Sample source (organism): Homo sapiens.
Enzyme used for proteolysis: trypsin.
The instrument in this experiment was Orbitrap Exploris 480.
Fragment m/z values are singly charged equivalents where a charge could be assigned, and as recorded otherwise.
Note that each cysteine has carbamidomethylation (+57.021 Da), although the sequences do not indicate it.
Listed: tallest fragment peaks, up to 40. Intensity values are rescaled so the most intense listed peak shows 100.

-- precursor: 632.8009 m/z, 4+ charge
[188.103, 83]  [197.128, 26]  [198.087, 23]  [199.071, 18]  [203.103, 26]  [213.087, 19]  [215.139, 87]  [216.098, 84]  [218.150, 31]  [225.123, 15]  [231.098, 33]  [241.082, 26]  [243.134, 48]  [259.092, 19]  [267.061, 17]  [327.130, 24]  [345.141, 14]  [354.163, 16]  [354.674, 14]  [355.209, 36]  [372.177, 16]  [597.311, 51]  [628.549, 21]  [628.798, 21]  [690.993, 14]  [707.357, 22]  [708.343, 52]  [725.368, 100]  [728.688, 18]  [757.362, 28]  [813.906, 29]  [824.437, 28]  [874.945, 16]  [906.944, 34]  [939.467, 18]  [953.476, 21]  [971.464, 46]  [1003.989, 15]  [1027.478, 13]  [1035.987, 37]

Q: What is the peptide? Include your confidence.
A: NTELEEWLRQEM[Oxidation]EVQNQHAK
Confidence: 0.99

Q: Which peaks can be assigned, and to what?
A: 188.103 = a2, 198.087 = b2-H2O, 199.071 = b2-NH3, 203.103 = internal TE-CO, 213.087 = internal TE-H2O, 215.139 = internal EL-CO, 216.098 = b2, 218.150 = y2, 225.123 = internal EL-H2O, 231.098 = internal TE, 241.082 = internal EE-H2O, 243.134 = internal EL, 259.092 = internal EE, 327.130 = b3-H2O, 345.141 = b3, 354.674 = y6-NH3 2+, 355.209 = y3, 372.177 = internal ELE, 597.311 = y5, 628.549 = precursor-NH3 4+, 628.798 = precursor-NH3 4+ M+1, 690.993 = y16 3+, 708.343 = y6-NH3, 725.368 = y6, 728.688 = y17 3+, 757.362 = y12 2+, 813.906 = y13 2+, 824.437 = y7, 874.945 = y14-CH4SO 2+, 906.944 = y14 2+, 939.467 = y15-CH4SO 2+, 953.476 = y8, 971.464 = y15 2+, 1003.989 = y16-CH4SO 2+, 1027.478 = y16-NH3 2+, 1035.987 = y16 2+